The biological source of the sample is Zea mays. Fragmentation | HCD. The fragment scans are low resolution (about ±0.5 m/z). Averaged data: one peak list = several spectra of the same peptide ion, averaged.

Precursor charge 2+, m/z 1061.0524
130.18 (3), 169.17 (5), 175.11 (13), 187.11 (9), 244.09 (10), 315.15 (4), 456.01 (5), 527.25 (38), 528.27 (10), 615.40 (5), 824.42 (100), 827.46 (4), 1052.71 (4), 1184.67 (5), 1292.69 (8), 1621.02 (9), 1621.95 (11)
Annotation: 175.11 y1 +R, 527.25 y5, 824.42 y8 +PAE, 1292.69 y12, 1621.02 y16, 315.15 b4, 615.40 b7 +WGG, 1184.67 b12, 528.27 y5 iso1, 1621.95 y16 iso1
Sequences that fit:
#1 AGEGWGGVDEILLPAEPAALR: 0.90
Modifications: none
Chemical formula: C95H149N25O30
Matched intensity: 84%
Cleavages seen: 8 of 20